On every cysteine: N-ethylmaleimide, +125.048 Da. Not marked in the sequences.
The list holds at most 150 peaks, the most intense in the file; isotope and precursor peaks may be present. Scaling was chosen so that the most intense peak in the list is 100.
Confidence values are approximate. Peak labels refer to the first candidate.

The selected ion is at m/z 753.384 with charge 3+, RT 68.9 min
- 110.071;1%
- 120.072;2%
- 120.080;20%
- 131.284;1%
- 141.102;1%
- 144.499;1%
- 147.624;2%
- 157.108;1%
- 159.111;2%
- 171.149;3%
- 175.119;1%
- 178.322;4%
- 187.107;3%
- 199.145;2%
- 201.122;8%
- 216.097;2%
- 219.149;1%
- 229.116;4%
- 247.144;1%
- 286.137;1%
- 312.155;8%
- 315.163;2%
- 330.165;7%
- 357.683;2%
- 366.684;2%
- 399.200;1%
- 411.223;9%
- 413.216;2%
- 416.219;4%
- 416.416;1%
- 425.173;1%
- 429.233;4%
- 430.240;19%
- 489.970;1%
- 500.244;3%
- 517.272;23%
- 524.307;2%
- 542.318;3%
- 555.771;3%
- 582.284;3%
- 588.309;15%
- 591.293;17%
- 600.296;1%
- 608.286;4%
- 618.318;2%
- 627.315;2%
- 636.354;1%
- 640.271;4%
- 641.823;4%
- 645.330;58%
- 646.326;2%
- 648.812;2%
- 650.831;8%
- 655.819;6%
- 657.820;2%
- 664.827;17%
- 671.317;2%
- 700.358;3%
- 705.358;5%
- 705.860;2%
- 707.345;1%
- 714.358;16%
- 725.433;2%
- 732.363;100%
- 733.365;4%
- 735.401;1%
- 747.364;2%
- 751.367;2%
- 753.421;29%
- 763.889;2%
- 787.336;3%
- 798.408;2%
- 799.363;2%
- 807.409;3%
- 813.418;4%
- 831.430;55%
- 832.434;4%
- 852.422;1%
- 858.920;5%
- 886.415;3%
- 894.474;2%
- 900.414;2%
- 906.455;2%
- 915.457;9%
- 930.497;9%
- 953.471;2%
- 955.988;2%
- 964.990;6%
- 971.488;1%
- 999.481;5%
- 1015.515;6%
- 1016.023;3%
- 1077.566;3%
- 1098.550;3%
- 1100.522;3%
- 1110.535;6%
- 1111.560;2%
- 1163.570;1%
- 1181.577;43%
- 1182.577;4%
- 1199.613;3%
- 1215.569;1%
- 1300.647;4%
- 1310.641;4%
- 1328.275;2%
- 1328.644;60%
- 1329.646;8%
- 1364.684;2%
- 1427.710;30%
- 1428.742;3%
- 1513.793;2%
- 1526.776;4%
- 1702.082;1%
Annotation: [(175.119, "y(1)"), (430.240, "y(4)"), (517.272, "y(5)"), (588.309, "y(6)"), (645.330, "y(7)"), (732.363, "y(8)"), (366.684, "y(8)^2+"), (831.430, "y(9)"), (416.219, "y(9)^2+"), (930.497, "y(10)"), (1077.566, "y(11)"), (1364.684, "y(14)"), (751.367, "y(15)^2+"), (858.920, "y(17)^2+"), (915.457, "y(18)^2+"), (964.990, "y(19)^2+"), (1015.515, "y(20)^2+"), (229.116, "b(2)"), (330.165, "b(3)"), (429.233, "b(4)"), (542.318, "b(5)"), (894.474, "b(8)"), (1110.535, "b(10)"), (555.771, "b(10)^2+"), (1181.577, "b(11)"), (591.293, "b(11)^2+"), (1328.644, "b(12)"), (664.827, "b(12)^2+"), (1427.710, "b(13)"), (714.358, "b(13)^2+"), (1526.776, "b(14)"), (763.889, "b(14)^2+"), (807.409, "b(15)^2+"), (157.108, "y(1)-18"), (413.216, "y(4)-17"), (500.244, "y(5)-17"), (627.315, "y(7)-18"), (357.683, "y(8)-18^2+"), (813.418, "y(9)-18"), (955.988, "y(19)-18^2+"), (312.155, "b(3)-18"), (411.223, "b(4)-18"), (524.307, "b(5)-18"), (1163.570, "b(11)-18"), (582.284, "b(11)-18^2+"), (1310.641, "b(12)-18"), (655.819, "b(12)-18^2+"), (705.358, "b(13)-18^2+"), (798.408, "b(15)-18^2+"), (201.122, "a(2)"), (1300.647, "a(12)"), (159.111, "internal VS-28"), (171.149, "internal VV-28"), (187.107, "internal VS"), (199.145, "internal VV"), (216.097, "internal SQ"), (219.149, "internal FV-28"), (247.144, "internal FV"), (286.137, "internal SPT"), (315.163, "internal VSGA"), (425.173, "internal HTDA"), (110.071, "immonium H"), (120.080, "immonium F"), (705.860, "b(13)-18^2+ isotope"), (733.365, "y(8) isotope"), (832.434, "y(9) isotope"), (1016.023, "y(20)^2+ isotope"), (1182.577, "b(11) isotope"), (1329.646, "b(12) isotope")]
Match: DLTVLSQHTDAFVVSGASPTGR
Estimated confidence: high
Modified residues: none; Explained intensity: 84%; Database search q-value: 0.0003; Protein: Proteophosphoglycan 5 (FGENESH: predicted gene_12.139, A0A0K3CMB9); Neutral mass: 2257.130 Da; Order not shown by the fragments: D1-L2, S6-Q7, T9-D10, P19-G21

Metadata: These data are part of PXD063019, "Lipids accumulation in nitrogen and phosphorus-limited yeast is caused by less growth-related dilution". Organisms in this study: Yarrowia lipolytica and Rhodotorula toruloides. Experimental condition: strain: IFO0880; material: cells; method: label-free data-dependent acquisition, Orbitrap Fusion Lumos. The proteins had been digested by trypsin. Fragmented by HCD.